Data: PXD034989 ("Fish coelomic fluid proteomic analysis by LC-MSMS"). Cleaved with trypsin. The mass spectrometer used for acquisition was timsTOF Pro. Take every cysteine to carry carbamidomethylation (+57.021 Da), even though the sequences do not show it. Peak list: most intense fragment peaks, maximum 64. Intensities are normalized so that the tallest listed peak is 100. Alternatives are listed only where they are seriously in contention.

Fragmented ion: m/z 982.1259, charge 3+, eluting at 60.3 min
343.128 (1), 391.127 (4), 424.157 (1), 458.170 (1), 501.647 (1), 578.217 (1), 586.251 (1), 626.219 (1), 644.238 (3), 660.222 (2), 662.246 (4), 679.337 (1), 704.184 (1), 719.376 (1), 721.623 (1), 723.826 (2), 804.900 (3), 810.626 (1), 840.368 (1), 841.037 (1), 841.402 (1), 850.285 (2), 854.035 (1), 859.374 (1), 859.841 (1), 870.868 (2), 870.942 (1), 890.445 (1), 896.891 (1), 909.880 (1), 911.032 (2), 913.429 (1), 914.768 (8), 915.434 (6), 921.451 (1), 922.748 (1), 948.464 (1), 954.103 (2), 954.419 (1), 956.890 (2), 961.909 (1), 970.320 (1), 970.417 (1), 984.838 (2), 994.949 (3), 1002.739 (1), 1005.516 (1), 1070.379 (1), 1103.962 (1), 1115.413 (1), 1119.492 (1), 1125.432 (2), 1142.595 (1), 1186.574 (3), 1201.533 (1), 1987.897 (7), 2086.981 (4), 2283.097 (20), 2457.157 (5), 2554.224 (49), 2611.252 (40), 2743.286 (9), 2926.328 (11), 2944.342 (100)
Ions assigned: p 2944.34 | y25 2554.22 | y26 2611.25 | y22 2283.10 | y27+++ 914.77 | y19 1987.90 | y24 2457.16 | b4 391.13 | y20 2086.98 | b7 662.25 | y16++ 804.90 | b7-H2O 644.24 | b22++ 1119.49 | b9-H2O 840.37 | b19++ 970.42 | b19-NH3++ 961.91
Plausible peptides:
* SDMGPSSPVVYDTGDKDSTANLYGPSVGK, 0.90
Modified residues: none; Formula: C125H194N32O48S; Calculated monoisotopic mass: 2943.3444 Da; Bonds covered: 10 of 28; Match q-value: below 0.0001; Observed mass: 2943.356 Da; Order taken from the database: S1-D2, P8-V9, Y11-T13, G14-T19, A20-L22, Y23-K29